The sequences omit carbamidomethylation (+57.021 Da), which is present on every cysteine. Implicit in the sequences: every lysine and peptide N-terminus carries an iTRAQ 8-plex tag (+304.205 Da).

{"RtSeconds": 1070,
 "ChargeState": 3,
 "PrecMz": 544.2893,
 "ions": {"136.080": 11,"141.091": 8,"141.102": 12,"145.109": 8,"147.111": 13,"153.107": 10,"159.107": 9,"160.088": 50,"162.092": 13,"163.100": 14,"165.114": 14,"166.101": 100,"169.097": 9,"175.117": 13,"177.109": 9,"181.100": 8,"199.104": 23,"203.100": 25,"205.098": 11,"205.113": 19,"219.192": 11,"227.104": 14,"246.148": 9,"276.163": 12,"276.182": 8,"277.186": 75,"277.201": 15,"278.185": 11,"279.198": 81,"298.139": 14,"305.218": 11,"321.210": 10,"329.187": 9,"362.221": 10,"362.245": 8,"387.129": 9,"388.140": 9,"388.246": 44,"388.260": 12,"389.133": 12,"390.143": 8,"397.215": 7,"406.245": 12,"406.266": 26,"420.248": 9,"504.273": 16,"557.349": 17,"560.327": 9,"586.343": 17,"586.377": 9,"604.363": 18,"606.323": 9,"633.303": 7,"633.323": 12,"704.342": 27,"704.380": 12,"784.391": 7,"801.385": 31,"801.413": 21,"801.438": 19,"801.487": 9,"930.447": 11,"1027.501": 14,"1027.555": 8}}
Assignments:
y1 +R 175.117
y2 +T 276.163
y4 +VE 504.273
y5 +E 633.323
y7 +PA 801.413
y8 +E 930.447
y9 +P 1027.501
b1 +T 406.266
b3 +PT 604.363
y7-NH3 784.391
b3-H2O 586.343
Plausible peptides: {"TPTPEPAEVETR": 0.99}
Calculated monoisotopic mass: 1629.8517 Da
Error: -3.4 ppm
Explained intensity: 15%
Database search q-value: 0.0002
Observed mass: 1629.846 Da

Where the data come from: The sample was prepared from Felis catus. The sample: time: 7 days post-infection. The proteins underwent trypsin digestion. What were the spectra measured on? TripleTOF 5600.